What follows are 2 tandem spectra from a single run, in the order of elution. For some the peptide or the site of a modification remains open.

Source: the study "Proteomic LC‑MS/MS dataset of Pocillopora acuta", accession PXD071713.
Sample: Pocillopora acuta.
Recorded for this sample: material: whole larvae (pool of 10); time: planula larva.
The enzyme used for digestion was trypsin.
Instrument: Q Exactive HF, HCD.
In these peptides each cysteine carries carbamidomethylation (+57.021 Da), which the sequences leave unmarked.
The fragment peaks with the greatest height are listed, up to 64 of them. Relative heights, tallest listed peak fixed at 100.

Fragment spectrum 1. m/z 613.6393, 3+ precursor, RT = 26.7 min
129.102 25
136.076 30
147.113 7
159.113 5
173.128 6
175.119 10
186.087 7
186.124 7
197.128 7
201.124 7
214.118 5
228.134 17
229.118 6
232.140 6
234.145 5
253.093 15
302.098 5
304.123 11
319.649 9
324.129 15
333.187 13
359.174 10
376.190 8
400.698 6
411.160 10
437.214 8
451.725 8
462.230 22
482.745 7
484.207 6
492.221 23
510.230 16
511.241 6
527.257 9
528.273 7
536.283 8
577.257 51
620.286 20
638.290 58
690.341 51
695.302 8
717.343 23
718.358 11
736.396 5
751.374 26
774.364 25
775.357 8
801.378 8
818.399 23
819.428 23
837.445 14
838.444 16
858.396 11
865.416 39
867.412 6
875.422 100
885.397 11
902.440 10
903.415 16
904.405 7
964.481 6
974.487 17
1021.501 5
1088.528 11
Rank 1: DHASVQLNVGQIDETGR
Probability: 99%
Alternative assignments: none
PTMs: none
Bond coverage: 15 of 16
Matched peaks: {"y1": 175.12, "int. GQ": 186.09, "int. NV-CO": 186.12, "int. ID-CO": 201.12, "int. NV": 214.12, "int. VQ": 228.13, "int. ID": 229.12, "y2": 232.14, "b2": 253.09, "b6++": 319.65, "b3": 324.13, "y3": 333.19, "b7++": 376.19, "y7-H2O++": 400.70, "b4": 411.16, "y4": 462.23, "b9++": 482.75, "b5-H2O": 492.22, "b5": 510.23, "y5": 577.26, "b6": 638.29, "y6": 690.34, "b7": 751.37, "y7-NH3": 801.38, "y7": 818.40, "y8-NH3": 858.40, "b8": 865.42, "y8": 875.42, "b9": 964.48, "y9": 974.49, "b10": 1021.50, "y10": 1088.53}

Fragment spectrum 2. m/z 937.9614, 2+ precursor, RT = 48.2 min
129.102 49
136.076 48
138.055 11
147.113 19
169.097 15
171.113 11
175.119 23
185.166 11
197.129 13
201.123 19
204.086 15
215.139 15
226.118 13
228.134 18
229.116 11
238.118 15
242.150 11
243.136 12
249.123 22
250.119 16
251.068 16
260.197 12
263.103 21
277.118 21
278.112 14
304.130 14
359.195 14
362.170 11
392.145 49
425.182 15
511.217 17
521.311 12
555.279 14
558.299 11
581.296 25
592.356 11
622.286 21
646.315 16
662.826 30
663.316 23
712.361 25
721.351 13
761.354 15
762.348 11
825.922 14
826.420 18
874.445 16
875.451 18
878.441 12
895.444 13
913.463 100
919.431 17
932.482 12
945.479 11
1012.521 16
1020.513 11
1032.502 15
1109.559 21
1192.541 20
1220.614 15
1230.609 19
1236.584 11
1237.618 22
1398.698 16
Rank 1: FEDFVQSMDIAAFNKI
Probability: 70%
Alternative assignments: something unlisted, 30%
Matched peaks: {"a2": 249.12, "y2": 260.20, "b2": 277.12, "b3": 392.15, "y4": 521.31, "y10++": 555.28, "y5": 592.36, "y10": 1109.56, "y11-NH3": 1220.61, "y11": 1237.62}